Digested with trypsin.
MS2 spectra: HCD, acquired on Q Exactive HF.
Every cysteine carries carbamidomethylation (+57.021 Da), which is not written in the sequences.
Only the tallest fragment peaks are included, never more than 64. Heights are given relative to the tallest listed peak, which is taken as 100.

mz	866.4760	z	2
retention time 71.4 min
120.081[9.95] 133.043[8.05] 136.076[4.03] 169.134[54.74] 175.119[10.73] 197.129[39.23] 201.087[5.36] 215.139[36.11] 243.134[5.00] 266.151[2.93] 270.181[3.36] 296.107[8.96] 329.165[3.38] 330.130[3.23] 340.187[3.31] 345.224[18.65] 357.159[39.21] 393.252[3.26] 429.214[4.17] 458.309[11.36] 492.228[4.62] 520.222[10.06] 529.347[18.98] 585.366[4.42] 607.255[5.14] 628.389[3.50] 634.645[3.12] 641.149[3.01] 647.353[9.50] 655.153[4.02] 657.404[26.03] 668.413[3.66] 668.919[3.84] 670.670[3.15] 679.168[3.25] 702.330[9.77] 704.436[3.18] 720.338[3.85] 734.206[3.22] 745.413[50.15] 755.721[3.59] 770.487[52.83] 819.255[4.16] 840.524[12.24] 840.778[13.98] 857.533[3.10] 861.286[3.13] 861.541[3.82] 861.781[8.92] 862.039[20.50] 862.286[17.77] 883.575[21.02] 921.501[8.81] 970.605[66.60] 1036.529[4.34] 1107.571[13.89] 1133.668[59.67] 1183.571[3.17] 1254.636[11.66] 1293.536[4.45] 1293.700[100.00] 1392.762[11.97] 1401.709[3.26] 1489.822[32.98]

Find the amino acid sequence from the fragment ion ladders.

Precursor: m/z 866.4760; charge: 2+; neutral mass: 1730.937 Da.

y ladder (C-terminus first), start = water + proton (19.018):
y1 175.119: +156.101 = R
y3 345.224: +170.105 = a gap (could be A + V, or G + L/I, in either order)
y4 458.309: +113.085 = L/I
y5 529.347: +71.038 = A
y6 657.404: +128.057 = Q
y7 770.487: +113.083 = L/I
y8 883.575: +113.088 = L/I
y9 970.605: +87.030 = S
y10 1133.668: +163.063 = Y
y11 1293.700: +160.032 = C(+57.02)
y12 1392.762: +99.062 = V
y13 1489.822: +97.060 = P
Delta mass, final y ion to intact peptide (MH+): 242.12 = a gap (could be E + L/I, or K + N, in either order)

b series, N-terminal residue first, counted from a proton (1.007):
b2 243.134: +242.127 = a gap (could be E + L/I, or K + N, in either order)
b3 340.187: +97.053 = P

That gives [242.127 Da]PVCYSLLQAL[170.105 Da]R; these steps do not settle the rest. Each L may be isoleucine.

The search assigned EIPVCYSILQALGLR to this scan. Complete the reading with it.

- EI: calculated 242.127, observed 242.127
- GL: calculated 170.106, observed 170.105
Total: 1730.939 Da calculated, 1730.937 Da from the precursor.

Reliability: very high, 98%
Fragment ions:
- y11, 1293.70
- y9, 970.61
- y10, 1133.67
- internal PV-CO, 169.13
- y7, 770.49
- y13^2, 745.41
- internal PV, 197.13
- internal PVC, 357.16
- a2, 215.14
- y13, 1489.82
- y6, 657.40
- y8, 883.58
- y5, 529.35
- y3, 345.22
- y12, 1392.76
- y4, 458.31
- y1, 175.12
- internal PVCY, 520.22
- y11^2, 647.35
- C(cam) immonium, 133.04
- internal PVCYS, 607.26
- b2, 243.13
- Y immonium, 136.08
- internal PVCYSI, 720.34
- b3, 340.19
Looks chimeric with: EAEFFADYILDELR/2 at m/z 865.92, with b2 201.09, b3 330.13, y7 921.50, y8 1036.53, y9 1107.57, y10 1254.64, y11 1401.71